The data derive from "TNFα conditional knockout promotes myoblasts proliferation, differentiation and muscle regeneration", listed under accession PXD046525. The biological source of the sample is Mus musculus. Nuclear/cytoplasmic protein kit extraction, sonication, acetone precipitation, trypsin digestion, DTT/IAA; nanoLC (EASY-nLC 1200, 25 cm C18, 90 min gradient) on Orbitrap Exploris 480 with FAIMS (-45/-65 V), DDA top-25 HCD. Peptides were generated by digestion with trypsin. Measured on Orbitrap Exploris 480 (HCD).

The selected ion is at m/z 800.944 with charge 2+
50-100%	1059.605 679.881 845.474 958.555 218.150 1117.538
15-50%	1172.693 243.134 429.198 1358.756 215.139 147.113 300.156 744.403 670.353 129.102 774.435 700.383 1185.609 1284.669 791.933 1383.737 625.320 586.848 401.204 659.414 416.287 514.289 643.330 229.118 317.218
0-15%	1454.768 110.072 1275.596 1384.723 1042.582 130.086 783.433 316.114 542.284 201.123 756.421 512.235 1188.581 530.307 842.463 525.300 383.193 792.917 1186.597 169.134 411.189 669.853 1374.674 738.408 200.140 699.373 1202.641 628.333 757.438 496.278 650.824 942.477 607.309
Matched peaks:
129.102 → y1-H2O+
130.086 → y1-NH3+
147.113 → y1+
200.140 → y2-H2O+
201.123 → y2-NH3+
215.139 → a2+
218.150 → y2+
243.134 → b2+
300.156 → b3+
316.114 → EGE internal
317.218 → y3+
401.204 → a4+
411.189 → b4-H2O+
416.287 → y4+
429.198 → b4+
514.289 → y5-NH3+
530.307 → y10++
542.284 → b5+
586.848 → y11++
625.320 → b6-H2O+
643.330 → b6+
659.414 → y6+
679.881 → y13++
738.408 → b7-H2O+
744.403 → y14++
756.421 → b7+
774.435 → y7+
791.933 → precursor-H2O++
845.474 → y8+
942.477 → b9+
958.555 → y9+
1042.582 → y10-NH3+
1059.605 → y10+
1172.693 → y11+
1185.609 → b11+
1284.669 → b12+
1358.756 → y13+
1383.737 → b13+
1454.768 → b14+
Top candidate: LEGELTLADKDVVAK
Certainty: very high, 99%
Molecular formula: C70H121N17O25; Calculated mass: 1599.8720 Da; Share of listed intensity explained: 78%; Bond coverage: 13 of 14; Protein match: AHNAK nucleoprotein 2 (Ahnak2, A0A7N9VR94); Location: 476-490; Residues whose order the peaks leave open: K10-D11